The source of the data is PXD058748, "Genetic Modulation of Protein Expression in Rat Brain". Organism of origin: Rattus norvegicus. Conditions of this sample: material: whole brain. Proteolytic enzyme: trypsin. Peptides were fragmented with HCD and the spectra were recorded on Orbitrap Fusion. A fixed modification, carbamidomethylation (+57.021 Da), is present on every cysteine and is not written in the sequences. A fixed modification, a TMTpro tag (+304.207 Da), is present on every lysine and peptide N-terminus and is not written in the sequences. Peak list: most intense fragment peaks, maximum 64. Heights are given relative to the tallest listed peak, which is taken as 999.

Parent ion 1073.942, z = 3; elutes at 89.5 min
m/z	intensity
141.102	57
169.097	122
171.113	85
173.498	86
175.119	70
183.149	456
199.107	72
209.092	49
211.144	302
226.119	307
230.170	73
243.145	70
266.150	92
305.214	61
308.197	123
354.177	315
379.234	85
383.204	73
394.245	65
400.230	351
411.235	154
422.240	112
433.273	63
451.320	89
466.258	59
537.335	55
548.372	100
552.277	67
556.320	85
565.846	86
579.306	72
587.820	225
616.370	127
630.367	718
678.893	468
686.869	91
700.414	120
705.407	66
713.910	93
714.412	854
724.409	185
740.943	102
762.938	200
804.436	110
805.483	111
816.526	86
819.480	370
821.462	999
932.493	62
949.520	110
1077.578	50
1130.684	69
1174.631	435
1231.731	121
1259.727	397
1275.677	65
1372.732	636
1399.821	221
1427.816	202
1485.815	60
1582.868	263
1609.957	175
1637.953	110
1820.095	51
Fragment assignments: y1 = 175.119, y3 = 400.230, y5 = 556.320, y7 = 724.409, y8 = 821.462, y8 2+ = 411.235, y9 = 949.520, y10 = 1077.578, y11 = 1174.631, y11 2+ = 587.820, y12 = 1275.677, y13 = 1372.732, y13 2+ = 686.869, y14 = 1485.815, y15 = 1582.868, b4 = 816.526, b7 2+ = 537.335, b8 = 1130.684, b8 2+ = 565.846, b9 = 1259.727, b9 2+ = 630.367, b10 2+ = 678.893, b11 = 1427.816, b11 2+ = 714.412, b12 2+ = 762.938, b13 = 1637.953, b13 2+ = 819.480, y3-NH3 = 383.204, y8-NH3 = 804.436, y9-NH3 = 932.493, y11-NH3 2+ = 579.306, b11-H2O 2+ = 705.407, a9 = 1231.731, a11 = 1399.821, a13 = 1609.957, internal PA-CO = 141.102, internal PA = 169.097, internal LG = 171.113, internal PL-CO = 183.149, internal PT = 199.107, internal PL = 211.144, internal PQ = 226.119, internal PAP = 266.150, internal PLP = 308.197, internal PQQ = 354.177, internal PAPL = 379.234, internal PPAGV = 422.240, internal PTPQQ = 552.277, cleaved tag = 305.214
Best match: RLLEGSLGEPAPLPLPTPQQPPAGVPQR (0.99)
Elemental formula: C139[13C]7H240N38[15N]2O41
Calculated mass: 3218.8100 Da
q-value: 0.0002
Source protein: RCG25274, isoform CRA_a (Bsn, A6I338)
Precursor neutral mass: 3218.804 Da
Stretches of unproven order: R1-E4, G5-L7, P22-A23, G24-V25, P26-Q27